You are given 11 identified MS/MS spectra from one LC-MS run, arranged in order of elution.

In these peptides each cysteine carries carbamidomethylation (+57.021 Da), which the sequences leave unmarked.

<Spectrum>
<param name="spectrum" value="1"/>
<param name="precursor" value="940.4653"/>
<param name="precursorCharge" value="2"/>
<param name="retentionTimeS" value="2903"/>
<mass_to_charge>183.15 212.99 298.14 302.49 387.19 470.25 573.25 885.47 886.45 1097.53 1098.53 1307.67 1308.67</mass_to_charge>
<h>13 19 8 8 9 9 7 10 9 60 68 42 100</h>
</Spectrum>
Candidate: DSLADAPLPDGSTGIGHTR
Estimated probability: 0.90
Source protein: Glutamine--fructose-6-phosphate transaminase (Isomerizing) (glmS, A0ACD4B807)
Annotation: 470.25 is y_4; 885.47 is y_9; 1097.53 is y_11; 1307.67 is y_13; 387.19 is b_4; 573.25 is b_6; 298.14 is b_3-H2O; 1098.53 is y_11 iso1

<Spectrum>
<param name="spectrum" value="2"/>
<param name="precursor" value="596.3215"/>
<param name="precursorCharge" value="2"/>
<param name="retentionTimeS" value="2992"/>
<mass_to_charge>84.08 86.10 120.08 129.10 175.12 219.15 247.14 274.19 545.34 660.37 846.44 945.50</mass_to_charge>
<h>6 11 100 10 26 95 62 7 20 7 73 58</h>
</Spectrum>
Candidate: VFVGEDGTLVR
Estimated probability: 0.99
Annotation: 175.12 is y_1; 274.19 is y_2; 545.34 is y_5; 660.37 is y_6; 846.44 is y_8; 945.50 is y_9; 247.14 is b_2; 219.15 is a_2; 86.10 is imm. L/I; 120.08 is imm. F

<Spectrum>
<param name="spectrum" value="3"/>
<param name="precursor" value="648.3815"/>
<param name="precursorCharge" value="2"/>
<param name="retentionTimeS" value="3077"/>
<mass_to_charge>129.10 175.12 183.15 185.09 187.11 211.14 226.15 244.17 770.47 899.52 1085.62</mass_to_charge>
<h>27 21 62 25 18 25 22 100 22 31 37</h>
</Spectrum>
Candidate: LPSVEGLDLKPK
Estimated probability: 0.90
Annotation: 244.17 is y_2; 770.47 is y_7; 899.52 is y_8; 1085.62 is y_10; 211.14 is b_2; 129.10 is y_1-H2O; 226.15 is y_2-H2O; 183.15 is a_2; 185.09 is PS internal; 187.11 is SV internal

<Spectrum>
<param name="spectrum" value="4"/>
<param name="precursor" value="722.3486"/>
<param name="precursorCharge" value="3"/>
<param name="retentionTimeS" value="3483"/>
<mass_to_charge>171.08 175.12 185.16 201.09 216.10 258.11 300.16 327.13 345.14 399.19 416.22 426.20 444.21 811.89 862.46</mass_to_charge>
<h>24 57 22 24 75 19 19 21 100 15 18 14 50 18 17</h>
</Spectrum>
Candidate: SGAEVVAADFSPGM[+15.9949]LAEGERR
Estimated probability: 0.90
Annotation: 175.12 is y_1; 811.89 is y_15^2+; 216.10 is b_3; 345.14 is b_4; 444.21 is b_5; 327.13 is b_4-H2O; 426.20 is b_5-H2O; 416.22 is a_5; 201.09 is AE internal; 258.11 is GAE internal; 300.16 is AEV internal

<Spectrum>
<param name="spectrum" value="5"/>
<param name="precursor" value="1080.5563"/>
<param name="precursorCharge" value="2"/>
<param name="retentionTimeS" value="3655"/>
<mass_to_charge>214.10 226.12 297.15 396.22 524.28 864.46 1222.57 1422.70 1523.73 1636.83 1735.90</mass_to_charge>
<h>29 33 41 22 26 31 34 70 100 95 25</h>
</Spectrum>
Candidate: GAPQAVLTSIDNEPEHLAAAR
Estimated probability: 0.90
Annotation: 864.46 is y_8; 1222.57 is y_11; 1422.70 is y_13; 1523.73 is y_14; 1636.83 is y_15; 1735.90 is y_16; 226.12 is b_3; 524.28 is b_6; 297.15 is APQ internal; 396.22 is PQAV internal

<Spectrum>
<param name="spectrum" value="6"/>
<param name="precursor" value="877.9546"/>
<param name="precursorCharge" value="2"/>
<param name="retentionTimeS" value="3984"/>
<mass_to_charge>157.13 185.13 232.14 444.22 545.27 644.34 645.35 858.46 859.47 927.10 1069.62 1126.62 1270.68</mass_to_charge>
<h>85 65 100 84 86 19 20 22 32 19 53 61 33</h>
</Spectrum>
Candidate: AIEGDGSGPITLVTPDGR
Estimated probability: 0.90
Annotation: 232.14 is y_2; 444.22 is y_4; 545.27 is y_5; 644.34 is y_6; 858.46 is y_8; 185.13 is b_2; 157.13 is a_2

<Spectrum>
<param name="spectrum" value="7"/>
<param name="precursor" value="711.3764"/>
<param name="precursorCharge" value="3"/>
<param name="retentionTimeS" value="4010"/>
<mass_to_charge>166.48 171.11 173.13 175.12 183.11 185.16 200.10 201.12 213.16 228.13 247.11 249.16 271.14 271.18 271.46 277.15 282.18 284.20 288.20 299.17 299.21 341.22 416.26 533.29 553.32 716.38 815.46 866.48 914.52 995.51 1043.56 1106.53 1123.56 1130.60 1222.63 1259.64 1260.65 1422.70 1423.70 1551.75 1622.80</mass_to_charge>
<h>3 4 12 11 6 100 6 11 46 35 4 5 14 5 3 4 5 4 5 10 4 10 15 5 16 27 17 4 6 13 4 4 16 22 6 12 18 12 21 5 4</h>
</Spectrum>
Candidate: LVAGVAAQYESEVVYHQIR
Estimated probability: 0.99
Annotation: 175.12 is y_1; 288.20 is y_2; 416.26 is y_3; 553.32 is y_4; 716.38 is y_5; 815.46 is y_6; 914.52 is y_7; 1043.56 is y_8; 1130.60 is y_9; 1259.64 is y_10; 1422.70 is y_11; 213.16 is b_2; 284.20 is b_3; 341.22 is b_4; 271.18 is y_2-NH3; 185.16 is a_2; 171.11 is VA internal; 200.10 is AQ internal; 228.13 is VAG internal; 271.14 is AAQ internal; 299.17 is AGVA internal; 1260.65 is y_10 iso1; 1423.70 is y_11 iso1
Probably co-isolated: VTVQESFVSDALK (2+, m/z 711.88): 201.12 is b_2; 533.29 is y_5; 995.51 is y_9; 1123.56 is y_10; 1222.63 is y_11

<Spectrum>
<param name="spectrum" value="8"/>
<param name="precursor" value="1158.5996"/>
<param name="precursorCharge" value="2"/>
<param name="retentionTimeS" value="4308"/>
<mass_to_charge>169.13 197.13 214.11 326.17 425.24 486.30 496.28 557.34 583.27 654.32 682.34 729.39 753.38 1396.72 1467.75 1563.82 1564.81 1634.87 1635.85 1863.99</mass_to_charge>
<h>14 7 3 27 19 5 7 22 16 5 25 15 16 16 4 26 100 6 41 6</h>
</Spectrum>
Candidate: AADPVEVAPAPVVDAANGDAPLTR
Estimated probability: 0.90
Annotation: 486.30 is y_4; 557.34 is y_5; 729.39 is y_7; 1563.82 is y_16; 1634.87 is y_17; 583.27 is b_6; 682.34 is b_7; 753.38 is b_8; 326.17 is PVE internal; 425.24 is PVEV internal; 496.28 is PVEVA internal

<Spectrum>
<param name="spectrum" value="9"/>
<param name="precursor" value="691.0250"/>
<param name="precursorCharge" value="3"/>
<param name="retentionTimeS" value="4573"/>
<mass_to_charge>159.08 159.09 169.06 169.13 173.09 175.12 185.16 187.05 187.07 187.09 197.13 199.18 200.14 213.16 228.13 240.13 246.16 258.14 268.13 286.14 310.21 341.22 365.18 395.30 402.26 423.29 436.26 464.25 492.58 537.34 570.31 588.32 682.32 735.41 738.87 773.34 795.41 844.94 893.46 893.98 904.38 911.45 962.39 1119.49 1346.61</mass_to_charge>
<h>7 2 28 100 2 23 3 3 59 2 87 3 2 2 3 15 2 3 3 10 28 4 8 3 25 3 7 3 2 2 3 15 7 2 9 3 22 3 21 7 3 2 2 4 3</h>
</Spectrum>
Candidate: EGVPVIINLSQMSDADARR
Estimated probability: 0.99
Source protein: Cell division protein SepF (sepF, A0ACD4BAF6)
Annotation: 175.12 is y_1; 402.26 is y_3; 588.32 is y_5; 682.32 is y_12^2+; 738.87 is y_13^2+; 795.41 is y_14^2+; 844.94 is y_15^2+; 893.46 is y_16^2+; 187.07 is b_2; 286.14 is b_3; 570.31 is y_5-H2O; 1119.49 is y_10-NH3; 1346.61 is y_12-NH3; 169.06 is b_2-H2O; 268.13 is b_3-H2O; 365.18 is b_4-H2O; 464.25 is b_5-H2O; 159.08 is a_2; 258.14 is a_3; 169.13 is VP-CO internal; 185.16 is VI-CO internal; 197.13 is VP internal; 200.14 is IN-CO internal; 213.16 is VI internal; 228.13 is IN internal; 310.21 is PVI internal; 341.22 is IIN internal; 423.29 is PVII internal; 537.34 is PVIIN internal

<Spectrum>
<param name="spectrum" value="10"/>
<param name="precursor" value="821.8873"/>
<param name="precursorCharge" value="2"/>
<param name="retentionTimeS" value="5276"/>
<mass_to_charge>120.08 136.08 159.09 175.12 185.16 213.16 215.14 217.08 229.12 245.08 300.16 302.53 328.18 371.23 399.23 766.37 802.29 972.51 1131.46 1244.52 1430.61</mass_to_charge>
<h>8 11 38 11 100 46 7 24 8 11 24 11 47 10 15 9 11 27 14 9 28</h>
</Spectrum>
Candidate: VLDAIDTLHWEDES
Estimated probability: 0.90
Annotation: 802.29 is y_6; 1131.46 is y_9; 1430.61 is y_12; 213.16 is b_2; 328.18 is b_3; 399.23 is b_4; 217.08 is y_2-H2O; 185.16 is a_2; 371.23 is a_4; 215.14 is TL internal; 229.12 is LD internal; 245.08 is ED internal; 300.16 is LDA internal; 159.09 is imm. W

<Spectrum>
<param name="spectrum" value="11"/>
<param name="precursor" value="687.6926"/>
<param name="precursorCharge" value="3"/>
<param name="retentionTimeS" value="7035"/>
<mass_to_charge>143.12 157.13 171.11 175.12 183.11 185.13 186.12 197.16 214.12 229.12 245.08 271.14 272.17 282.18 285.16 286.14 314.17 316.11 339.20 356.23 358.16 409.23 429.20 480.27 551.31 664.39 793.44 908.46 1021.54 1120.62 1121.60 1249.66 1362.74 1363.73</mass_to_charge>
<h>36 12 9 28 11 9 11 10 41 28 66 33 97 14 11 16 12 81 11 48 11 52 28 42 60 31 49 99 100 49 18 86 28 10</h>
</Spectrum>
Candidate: GGVGLDEAIEVIDELAAHPR
Estimated probability: 0.99
Annotation: 175.12 is y_1; 272.17 is y_2; 409.23 is y_3; 480.27 is y_4; 551.31 is y_5; 664.39 is y_6; 793.44 is y_7; 908.46 is y_8; 1021.54 is y_9; 1120.62 is y_10; 1249.66 is y_11; 1362.74 is y_12; 214.12 is b_3; 271.14 is b_4; 186.12 is a_3; 143.12 is GL-CO internal; 157.13 is AI-CO internal; 171.11 is GL internal; 185.13 is AI internal; 229.12 is LD internal; 245.08 is DE internal; 286.14 is GLD internal; 314.17 is EAI internal; 316.11 is DEA internal; 358.16 is LDE internal; 429.20 is LDEA internal

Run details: Biological source: Microbacterium sp. Conditions of this sample: strain: HG3. Peptides were produced with trypsin as the protease. The experiment used Q Exactive HF as its mass spectrometer.